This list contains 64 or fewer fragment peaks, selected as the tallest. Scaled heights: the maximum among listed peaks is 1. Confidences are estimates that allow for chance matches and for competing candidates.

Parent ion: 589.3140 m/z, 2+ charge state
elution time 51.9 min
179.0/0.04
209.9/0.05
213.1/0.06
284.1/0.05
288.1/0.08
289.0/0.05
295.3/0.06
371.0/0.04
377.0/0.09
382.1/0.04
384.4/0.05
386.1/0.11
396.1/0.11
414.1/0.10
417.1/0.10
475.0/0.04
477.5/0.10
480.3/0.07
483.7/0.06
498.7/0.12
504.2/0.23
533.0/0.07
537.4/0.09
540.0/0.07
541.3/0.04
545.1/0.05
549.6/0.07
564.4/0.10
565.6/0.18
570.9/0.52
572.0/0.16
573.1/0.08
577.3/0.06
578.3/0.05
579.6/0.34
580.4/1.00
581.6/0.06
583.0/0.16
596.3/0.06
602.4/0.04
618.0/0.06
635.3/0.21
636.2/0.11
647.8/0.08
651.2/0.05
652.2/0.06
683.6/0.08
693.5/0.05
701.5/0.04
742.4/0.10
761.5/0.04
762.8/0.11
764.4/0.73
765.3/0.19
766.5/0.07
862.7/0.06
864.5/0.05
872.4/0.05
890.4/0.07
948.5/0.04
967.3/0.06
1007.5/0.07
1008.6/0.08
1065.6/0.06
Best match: IGSGVEAFEIR, probability 0.99
Modified residues: none
Chemical formula: C52H84N14O17
Calculated monoisotopic mass: 1176.6139 Da
Precursor mass error: -0.4 ppm
Matched intensity: 43%
Bonds covered: 6 of 10
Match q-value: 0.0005
Observed mass: 1176.613 Da
Residues the ladder does not order: I1-G2, S3-V5, I10-R11
Peaks accounted for:
179.0/0.04 n/a
209.9/0.05 n/a
213.1/0.06 n/a
284.1/0.05 n/a
288.1/0.08 y2
289.0/0.05 n/a
295.3/0.06 n/a
371.0/0.04 n/a
377.0/0.09 n/a
382.1/0.04 n/a
384.4/0.05 n/a
386.1/0.11 n/a
396.1/0.11 b5-H2O
414.1/0.10 b5
417.1/0.10 y3
475.0/0.04 n/a
477.5/0.10 n/a
480.3/0.07 n/a
483.7/0.06 n/a
498.7/0.12 n/a
504.2/0.23 y9^2+
533.0/0.07 n/a
537.4/0.09 n/a
540.0/0.07 n/a
541.3/0.04 n/a
545.1/0.05 n/a
549.6/0.07 n/a
564.4/0.10 y4
565.6/0.18 n/a
570.9/0.52 n/a
572.0/0.16 n/a
573.1/0.08 n/a
577.3/0.06 n/a
578.3/0.05 n/a
579.6/0.34 n/a
580.4/1.00 p-H2O^2+
581.6/0.06 n/a
583.0/0.16 n/a
596.3/0.06 b7-H2O
602.4/0.04 n/a
618.0/0.06 n/a
635.3/0.21 y5
636.2/0.11 y5 M+1
647.8/0.08 n/a
651.2/0.05 n/a
652.2/0.06 n/a
683.6/0.08 n/a
693.5/0.05 n/a
701.5/0.04 n/a
742.4/0.10 n/a
761.5/0.04 n/a
762.8/0.11 n/a
764.4/0.73 y6
765.3/0.19 y6 M+1
766.5/0.07 n/a
862.7/0.06 n/a
864.5/0.05 n/a
872.4/0.05 b9-H2O
890.4/0.07 b9
948.5/0.04 n/a
967.3/0.06 n/a
1007.5/0.07 y9
1008.6/0.08 n/a
1065.6/0.06 n/a

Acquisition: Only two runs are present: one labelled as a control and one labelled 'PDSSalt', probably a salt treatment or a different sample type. The protein sample was treated with trypsin for digestion. Frag. method: CID. Low-resolution MS/MS; allow 0.5 m/z on fragment masses.